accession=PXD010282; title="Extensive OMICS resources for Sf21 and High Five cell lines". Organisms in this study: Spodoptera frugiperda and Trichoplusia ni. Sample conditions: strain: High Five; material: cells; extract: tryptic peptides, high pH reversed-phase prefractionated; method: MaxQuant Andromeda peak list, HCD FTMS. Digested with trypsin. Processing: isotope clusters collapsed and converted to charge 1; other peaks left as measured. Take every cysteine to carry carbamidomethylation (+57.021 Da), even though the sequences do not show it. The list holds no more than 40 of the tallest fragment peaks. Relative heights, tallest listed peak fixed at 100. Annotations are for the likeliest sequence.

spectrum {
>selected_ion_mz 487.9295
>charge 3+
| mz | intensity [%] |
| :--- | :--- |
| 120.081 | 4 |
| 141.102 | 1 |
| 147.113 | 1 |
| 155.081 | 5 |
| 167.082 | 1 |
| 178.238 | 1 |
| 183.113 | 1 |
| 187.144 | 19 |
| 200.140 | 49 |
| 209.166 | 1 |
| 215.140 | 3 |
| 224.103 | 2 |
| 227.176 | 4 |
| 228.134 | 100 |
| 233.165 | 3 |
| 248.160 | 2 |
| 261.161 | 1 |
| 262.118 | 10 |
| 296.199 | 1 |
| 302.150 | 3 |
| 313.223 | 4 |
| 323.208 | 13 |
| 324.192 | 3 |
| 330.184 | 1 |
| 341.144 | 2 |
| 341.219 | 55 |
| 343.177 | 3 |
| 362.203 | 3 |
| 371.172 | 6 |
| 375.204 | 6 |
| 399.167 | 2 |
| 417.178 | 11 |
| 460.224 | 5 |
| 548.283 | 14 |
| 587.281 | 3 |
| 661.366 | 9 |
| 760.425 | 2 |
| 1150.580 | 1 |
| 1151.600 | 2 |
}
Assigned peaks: y1 (147.113), y2 (248.160), y3 (362.203), y4 (548.283), y5 (661.366), y6 (760.425), y10 (1150.580), b2 (215.140), a2 (187.144), immonium F (120.081)
First choice: TIPGFDAVIWNTK (99%)
Molecular formula: C69H104N16O19
Precursor error: +0.2 ppm
Intensity explained: 16%
Cleavages seen: 8 of 12
Order taken from the database: T1-I2, G4-A7